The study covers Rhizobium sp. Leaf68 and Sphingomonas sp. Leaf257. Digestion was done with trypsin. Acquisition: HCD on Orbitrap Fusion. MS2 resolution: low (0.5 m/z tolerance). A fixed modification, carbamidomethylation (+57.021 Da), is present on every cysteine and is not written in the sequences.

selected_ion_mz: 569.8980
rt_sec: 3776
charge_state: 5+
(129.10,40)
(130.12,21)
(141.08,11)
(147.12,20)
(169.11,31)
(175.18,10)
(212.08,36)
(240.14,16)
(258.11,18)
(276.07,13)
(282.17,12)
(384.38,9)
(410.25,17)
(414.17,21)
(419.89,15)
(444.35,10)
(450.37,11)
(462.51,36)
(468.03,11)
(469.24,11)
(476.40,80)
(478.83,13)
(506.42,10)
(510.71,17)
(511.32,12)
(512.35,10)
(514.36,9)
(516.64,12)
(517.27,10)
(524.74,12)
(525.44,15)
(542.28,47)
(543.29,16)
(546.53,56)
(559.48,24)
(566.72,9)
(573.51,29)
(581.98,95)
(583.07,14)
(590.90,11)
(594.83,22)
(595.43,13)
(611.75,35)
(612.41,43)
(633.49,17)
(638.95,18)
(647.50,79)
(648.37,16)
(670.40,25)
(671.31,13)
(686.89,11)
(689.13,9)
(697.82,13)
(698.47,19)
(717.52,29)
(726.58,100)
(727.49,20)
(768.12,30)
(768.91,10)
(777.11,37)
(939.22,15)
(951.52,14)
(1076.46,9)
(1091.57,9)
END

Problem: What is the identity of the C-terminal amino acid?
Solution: That is lysine (K).

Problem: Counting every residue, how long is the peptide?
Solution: It has 26 residues.

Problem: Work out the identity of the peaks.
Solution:
a1 or y1-H2O 129.10
y1 147.12
y2-H2O 258.11
y2 276.07
b6^2 384.38
b3 414.17
b7^2 419.89
b8^2 476.40
y5 517.27
b9^2 524.74
b4 542.28
b4 13C 543.29
y10^2 546.53
b10^2 581.98
y11^2 611.75
b11^2 or y12^2 647.50
b5 670.40
b5 13C 671.31
y13^2 or b12^2 697.82
b13-H2O^2 or y14-H2O^2 717.52
y14^2 or b13^2 726.58
b14-H2O^2 or y15-H2O^2 768.12
y15^2 or b14^2 777.11
b8 951.52
y10 1091.57

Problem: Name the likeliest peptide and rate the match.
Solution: RAWQKPAIPNMTGTAMAYRPSGALEK
Reliability: 0.99
Not ruled out: none close

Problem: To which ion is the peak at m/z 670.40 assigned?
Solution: Peak at m/z 670.40, assigned b5: the first 5 residues (RAWQK), charge 1+.

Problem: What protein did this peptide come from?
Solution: NADH dehydrogenase (NS319_17995, A0A147IQ43, Sphingomonas sanguinis), residues 87 to 112; it is shared, with other genes numbering 2.

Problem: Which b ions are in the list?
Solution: b3, b4, b5, b6, b7, b8, b9 and b10.

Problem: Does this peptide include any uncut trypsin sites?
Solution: missed=1; after R1.